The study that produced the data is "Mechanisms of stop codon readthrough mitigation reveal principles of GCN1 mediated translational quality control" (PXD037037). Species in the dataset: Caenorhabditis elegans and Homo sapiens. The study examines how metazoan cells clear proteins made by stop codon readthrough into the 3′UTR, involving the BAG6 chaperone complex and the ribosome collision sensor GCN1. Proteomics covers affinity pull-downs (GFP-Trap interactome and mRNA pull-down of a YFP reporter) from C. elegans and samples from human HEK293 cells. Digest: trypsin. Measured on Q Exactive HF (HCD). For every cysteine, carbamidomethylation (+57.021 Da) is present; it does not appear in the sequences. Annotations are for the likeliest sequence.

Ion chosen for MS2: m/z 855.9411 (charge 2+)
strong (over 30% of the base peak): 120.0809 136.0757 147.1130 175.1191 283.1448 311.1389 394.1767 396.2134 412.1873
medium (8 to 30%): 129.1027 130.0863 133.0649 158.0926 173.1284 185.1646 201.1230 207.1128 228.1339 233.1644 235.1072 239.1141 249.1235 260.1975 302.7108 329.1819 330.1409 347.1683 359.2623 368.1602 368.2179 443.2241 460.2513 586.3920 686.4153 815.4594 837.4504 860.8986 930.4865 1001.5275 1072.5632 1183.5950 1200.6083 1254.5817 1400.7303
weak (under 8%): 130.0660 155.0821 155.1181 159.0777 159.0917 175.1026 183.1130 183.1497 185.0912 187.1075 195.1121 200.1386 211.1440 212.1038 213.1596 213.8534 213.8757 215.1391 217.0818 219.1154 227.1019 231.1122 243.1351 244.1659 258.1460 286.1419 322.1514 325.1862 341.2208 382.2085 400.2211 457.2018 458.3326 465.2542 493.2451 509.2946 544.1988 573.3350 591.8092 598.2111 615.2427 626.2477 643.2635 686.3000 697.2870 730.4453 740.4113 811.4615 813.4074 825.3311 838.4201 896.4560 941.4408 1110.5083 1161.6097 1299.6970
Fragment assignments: 147.11 [y1] | 260.20 [y2] | 359.26 [y3] | 458.33 [y4] | 586.39 [y5] | 815.46 [y7] | 930.49 [y8] | 1001.53 [y9] | 1072.56 [y10] | 1200.61 [y11] | 1299.70 [y12] | 1400.73 [y13] | 311.14 [b2] | 412.19 [b3] | 129.10 [y1-H2O] | 130.09 [y1-NH3] | 1183.60 [y11-NH3] | 591.81 [y11-H2O++] | 394.18 [b3-H2O] | 493.25 [b4-H2O] | 283.14 [a2] | 173.13 [internal-TV-CO] | 183.11 [internal-TV-H2O] | 185.16 [internal-VL-CO] | 200.14 [internal-VQ-CO] | 201.12 [internal-TV] | 213.16 [internal-VL] | 228.13 [internal-VQ] | 231.11 [internal-FT-H2O] | 249.12 [internal-FT] | 329.18 [internal-TVQ] | 400.22 [internal-TVQA] | 457.20 [internal-NDQV] | 120.08 [F immonium] | 136.08 [Y immonium]
Rank 1: YFTVQAADNDQVVLK (99%)
Molecular formula: C77H119N19O25
Theoretical neutral mass: 1709.8625 Da
Bond coverage: 12 of 14
Species: Caenorhabditis elegans
Observed mass: 1709.868 Da
Order not shown by the fragments: Y1-F2, N9-D10